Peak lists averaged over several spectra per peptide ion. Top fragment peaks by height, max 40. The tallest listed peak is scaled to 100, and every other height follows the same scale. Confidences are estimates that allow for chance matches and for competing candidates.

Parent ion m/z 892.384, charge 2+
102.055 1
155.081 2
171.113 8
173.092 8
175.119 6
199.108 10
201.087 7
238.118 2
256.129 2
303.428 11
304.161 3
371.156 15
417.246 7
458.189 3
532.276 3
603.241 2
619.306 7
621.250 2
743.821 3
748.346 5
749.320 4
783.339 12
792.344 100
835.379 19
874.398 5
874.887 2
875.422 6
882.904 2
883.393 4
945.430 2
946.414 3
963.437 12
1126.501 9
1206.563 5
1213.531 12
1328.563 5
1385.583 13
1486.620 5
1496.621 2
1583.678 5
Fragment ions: y(1) +R = 175.119, y(2) +E = 304.161, y(3) +L = 417.246, y(4) +D = 532.276, y(5) +S = 619.306, y(6) +E = 748.346, y(7) +S = 835.379, y(8) +Q = 963.437, y(9) +Y = 1126.501, y(10) +S = 1213.531, y(11) +D = 1328.563, y(12) +G = 1385.583, y(13) +T = 1486.620, y(13)++ = 743.821, y(14) +P = 1583.678, y(14)++ = 792.344, b(2) +AE = 201.087, y(8)-H2O = 945.430, y(8)-NH3 = 946.414, y(14)-H2O++ = 783.339, a(2) = 173.092, PT-CO internal = 171.113, PT internal = 199.108, PTG-H2O internal = 238.118, PTG internal = 256.129, PTGD internal = 371.156, PTGDS internal = 458.189, PTGDSY internal = 621.250, imm. E = 102.055
First choice: AEPTGDSYQSESDLER, probability 99%
Mods: none
Bonds covered: 14 of 15
Stretches of unproven order: A1-E2

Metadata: The sample was prepared from Escherichia coli. Frag. method: HCD.